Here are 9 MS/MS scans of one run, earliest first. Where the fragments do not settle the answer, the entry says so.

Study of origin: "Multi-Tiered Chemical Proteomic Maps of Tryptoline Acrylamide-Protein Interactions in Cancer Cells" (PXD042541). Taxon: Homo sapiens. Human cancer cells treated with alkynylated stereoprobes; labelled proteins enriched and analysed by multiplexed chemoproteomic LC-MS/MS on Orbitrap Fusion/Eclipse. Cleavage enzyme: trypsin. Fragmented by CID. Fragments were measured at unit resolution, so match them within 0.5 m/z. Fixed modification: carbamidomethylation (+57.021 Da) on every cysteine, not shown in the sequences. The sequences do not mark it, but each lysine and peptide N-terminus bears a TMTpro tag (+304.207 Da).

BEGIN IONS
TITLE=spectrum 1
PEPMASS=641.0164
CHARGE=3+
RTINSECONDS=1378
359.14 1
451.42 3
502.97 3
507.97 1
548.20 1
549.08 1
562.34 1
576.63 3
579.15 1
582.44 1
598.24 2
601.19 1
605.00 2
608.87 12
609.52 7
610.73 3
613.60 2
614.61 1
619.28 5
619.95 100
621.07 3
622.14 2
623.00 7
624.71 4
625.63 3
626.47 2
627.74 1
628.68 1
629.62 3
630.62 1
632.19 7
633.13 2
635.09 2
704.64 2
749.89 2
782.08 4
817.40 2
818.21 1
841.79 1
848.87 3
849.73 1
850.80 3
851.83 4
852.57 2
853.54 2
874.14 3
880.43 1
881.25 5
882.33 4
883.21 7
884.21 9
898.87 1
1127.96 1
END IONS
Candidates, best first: no confident match

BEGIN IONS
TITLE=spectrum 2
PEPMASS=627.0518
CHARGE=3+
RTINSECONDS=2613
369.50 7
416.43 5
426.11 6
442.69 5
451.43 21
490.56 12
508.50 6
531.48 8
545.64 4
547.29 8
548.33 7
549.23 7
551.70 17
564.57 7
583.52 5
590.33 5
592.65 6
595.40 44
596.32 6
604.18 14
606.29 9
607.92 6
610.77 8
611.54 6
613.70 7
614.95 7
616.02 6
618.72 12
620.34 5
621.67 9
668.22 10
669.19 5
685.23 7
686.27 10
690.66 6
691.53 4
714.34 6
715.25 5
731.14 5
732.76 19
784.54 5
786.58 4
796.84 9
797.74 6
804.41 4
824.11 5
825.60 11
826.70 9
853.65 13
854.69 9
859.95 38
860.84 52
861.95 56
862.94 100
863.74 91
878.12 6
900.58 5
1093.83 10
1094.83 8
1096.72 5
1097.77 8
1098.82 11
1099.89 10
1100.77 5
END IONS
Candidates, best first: {"KIENLQEQLR": "50%"}
Peak assignments: 416.43 = y3; 490.56 = b3 2+; 604.18 = b5 2+; 668.22 = b6 2+; 732.76 = b7 2+; 786.58 = y6; 796.84 = b8 2+; 900.58 = y7; 1093.83 = b4; 1094.83 = b4 13C

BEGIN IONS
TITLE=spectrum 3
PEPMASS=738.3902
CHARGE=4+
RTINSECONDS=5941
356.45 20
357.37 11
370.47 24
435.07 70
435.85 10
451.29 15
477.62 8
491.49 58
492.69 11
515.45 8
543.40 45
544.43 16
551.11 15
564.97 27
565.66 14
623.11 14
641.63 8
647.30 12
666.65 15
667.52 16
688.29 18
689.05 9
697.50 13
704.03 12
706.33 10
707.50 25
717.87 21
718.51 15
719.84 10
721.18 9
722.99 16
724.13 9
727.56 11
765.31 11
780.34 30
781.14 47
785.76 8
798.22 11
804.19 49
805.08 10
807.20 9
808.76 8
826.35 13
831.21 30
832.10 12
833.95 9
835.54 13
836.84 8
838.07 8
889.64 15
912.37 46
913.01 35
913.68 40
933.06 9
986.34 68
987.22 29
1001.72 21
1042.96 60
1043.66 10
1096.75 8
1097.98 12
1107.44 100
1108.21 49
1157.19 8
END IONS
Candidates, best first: no peptide assigned

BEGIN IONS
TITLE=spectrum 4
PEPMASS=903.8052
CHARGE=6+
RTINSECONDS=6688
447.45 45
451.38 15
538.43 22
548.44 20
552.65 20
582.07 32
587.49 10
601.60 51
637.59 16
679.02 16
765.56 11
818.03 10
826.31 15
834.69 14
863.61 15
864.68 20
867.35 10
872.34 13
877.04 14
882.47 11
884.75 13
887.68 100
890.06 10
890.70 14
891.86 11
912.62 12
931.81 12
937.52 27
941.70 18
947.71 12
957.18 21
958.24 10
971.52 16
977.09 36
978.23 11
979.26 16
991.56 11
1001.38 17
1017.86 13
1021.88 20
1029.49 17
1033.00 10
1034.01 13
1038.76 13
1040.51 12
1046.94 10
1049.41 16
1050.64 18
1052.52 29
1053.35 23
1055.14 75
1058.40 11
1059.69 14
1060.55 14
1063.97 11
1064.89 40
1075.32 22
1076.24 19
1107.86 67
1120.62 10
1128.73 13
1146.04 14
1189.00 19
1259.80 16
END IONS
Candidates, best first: unassigned

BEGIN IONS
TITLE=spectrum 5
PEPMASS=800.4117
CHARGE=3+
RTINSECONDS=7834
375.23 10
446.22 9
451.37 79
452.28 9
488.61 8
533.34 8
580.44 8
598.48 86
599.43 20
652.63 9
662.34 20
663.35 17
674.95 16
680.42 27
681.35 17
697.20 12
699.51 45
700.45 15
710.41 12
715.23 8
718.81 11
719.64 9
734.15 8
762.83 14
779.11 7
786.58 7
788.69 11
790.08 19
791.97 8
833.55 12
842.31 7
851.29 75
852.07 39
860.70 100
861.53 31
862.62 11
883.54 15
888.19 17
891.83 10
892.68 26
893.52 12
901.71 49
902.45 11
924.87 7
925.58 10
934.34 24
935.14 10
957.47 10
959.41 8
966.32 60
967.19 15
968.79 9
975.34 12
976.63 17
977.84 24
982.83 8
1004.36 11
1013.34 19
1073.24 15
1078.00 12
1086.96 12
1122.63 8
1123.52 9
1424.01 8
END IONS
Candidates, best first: no reliable match

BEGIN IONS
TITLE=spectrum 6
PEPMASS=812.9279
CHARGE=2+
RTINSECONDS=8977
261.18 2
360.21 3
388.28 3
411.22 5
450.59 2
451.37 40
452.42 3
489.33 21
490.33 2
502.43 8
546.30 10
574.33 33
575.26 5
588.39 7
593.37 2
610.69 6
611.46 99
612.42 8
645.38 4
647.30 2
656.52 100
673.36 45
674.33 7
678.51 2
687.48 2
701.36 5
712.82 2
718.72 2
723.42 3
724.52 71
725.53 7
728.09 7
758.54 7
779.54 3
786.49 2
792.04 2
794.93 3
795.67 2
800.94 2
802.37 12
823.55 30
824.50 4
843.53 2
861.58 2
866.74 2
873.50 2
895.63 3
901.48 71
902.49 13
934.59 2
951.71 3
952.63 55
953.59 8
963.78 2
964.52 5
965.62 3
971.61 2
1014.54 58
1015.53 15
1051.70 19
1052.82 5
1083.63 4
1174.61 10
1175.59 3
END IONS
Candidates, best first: no confident match

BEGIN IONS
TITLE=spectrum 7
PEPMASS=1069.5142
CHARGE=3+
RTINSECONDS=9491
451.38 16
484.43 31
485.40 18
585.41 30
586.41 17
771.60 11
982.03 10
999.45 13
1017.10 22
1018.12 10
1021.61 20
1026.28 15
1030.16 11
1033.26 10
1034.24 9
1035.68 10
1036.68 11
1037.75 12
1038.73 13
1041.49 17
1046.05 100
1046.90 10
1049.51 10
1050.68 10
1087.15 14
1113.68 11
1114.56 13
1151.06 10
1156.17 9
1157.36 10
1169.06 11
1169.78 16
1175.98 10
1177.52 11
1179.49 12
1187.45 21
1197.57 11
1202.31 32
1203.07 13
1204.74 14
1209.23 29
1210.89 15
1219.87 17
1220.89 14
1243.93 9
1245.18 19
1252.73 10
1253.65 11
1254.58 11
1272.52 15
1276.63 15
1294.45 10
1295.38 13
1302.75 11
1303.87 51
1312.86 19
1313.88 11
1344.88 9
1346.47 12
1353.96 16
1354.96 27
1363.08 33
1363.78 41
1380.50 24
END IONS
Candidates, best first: unidentified

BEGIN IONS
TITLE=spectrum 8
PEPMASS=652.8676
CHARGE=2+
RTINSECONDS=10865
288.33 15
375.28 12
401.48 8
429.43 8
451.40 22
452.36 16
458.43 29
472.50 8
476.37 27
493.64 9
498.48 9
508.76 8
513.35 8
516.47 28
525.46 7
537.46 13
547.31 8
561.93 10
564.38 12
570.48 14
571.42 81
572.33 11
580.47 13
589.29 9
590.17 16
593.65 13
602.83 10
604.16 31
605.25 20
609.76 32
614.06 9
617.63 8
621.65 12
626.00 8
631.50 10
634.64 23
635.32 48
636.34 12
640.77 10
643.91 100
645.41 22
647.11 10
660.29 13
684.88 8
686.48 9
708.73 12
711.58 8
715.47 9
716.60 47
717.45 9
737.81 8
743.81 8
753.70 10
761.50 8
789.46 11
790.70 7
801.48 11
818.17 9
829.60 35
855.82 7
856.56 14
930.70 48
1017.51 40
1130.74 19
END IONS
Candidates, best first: no peptide assigned

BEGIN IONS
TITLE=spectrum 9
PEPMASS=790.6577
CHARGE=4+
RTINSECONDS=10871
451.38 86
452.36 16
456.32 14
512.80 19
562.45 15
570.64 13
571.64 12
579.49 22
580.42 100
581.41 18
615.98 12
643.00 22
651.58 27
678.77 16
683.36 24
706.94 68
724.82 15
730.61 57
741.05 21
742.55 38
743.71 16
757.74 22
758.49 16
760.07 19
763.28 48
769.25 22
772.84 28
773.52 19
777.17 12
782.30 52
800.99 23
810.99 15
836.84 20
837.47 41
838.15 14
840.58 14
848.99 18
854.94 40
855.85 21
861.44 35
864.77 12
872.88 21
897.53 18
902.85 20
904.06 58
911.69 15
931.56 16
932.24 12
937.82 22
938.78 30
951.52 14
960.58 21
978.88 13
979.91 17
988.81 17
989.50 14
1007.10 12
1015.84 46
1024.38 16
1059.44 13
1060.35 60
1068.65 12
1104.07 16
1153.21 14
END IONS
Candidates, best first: none found